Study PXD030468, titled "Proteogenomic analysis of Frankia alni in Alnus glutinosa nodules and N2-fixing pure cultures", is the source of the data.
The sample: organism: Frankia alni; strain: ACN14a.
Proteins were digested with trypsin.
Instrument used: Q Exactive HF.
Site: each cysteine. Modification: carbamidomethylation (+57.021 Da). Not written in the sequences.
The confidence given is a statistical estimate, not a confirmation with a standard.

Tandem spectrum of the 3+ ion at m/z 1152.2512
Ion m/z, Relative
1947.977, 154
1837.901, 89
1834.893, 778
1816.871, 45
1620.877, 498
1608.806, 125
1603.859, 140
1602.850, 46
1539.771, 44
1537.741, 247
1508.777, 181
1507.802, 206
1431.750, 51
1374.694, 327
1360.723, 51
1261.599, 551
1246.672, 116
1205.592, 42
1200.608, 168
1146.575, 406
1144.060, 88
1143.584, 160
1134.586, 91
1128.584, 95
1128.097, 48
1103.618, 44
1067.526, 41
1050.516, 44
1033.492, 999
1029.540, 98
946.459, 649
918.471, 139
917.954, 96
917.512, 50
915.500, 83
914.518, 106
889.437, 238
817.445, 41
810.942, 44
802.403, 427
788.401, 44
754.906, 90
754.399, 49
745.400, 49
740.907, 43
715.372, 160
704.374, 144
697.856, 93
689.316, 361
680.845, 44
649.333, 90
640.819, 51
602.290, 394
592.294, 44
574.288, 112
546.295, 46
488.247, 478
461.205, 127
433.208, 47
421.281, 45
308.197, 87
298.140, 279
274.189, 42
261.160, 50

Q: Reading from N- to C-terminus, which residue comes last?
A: Arginine, symbol R.

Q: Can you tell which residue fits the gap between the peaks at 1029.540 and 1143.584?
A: Spacing 114.044 -> asparagine (N), residue mass 114.043.

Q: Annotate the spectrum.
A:
488.247,y4
602.290,y5
715.372,y6
802.403,y7
889.437,y8
946.459,y9
1033.492,y10
1146.575,y11
1261.599,y12
1374.694,y13
1537.741,y14
1608.806,y15
1834.893,y17
917.954,y17^2
1947.977,y18
1128.097,y21^2
261.160,b2
704.374,b7
914.518,b9
1029.540,b10
1143.584,b11
1200.608,b12
649.333,b13^2
697.856,b14^2
1507.802,b15
754.399,b15^2
1620.877,b16
810.942,b16^2
1128.584,y11-18
1816.871,y17-18
1431.750,y27-17^2
592.294,b12-17^2
640.819,b13-17^2
745.400,b15-18^2
1602.850,b16-18
1603.859,b16-17
298.140,int PEA
308.197,int PPI
421.281,int PPIL
461.205,int PEAY
574.288,int PEAYL
689.316,int PEAYLD

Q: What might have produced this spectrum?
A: IFNGSGKPIDNGPPILPEAYLDISGSSINPSER [99%]

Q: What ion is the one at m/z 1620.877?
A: The ion b16 gives the peak at m/z 1620.877; it corresponds to the first 16 residues (IFNGSGKPIDNGPPIL), charge 1+.

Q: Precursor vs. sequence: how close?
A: Error in ppm: -2.8 (calculated m/z 1152.2545).

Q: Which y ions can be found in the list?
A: y4, y5, y6, y7, y8, y9, y10, y11, y12, y13, y14, y15, y17, y18 and y21.

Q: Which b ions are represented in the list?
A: b2, b7, b9, b10, b11, b12, b13, b14, b15 and b16.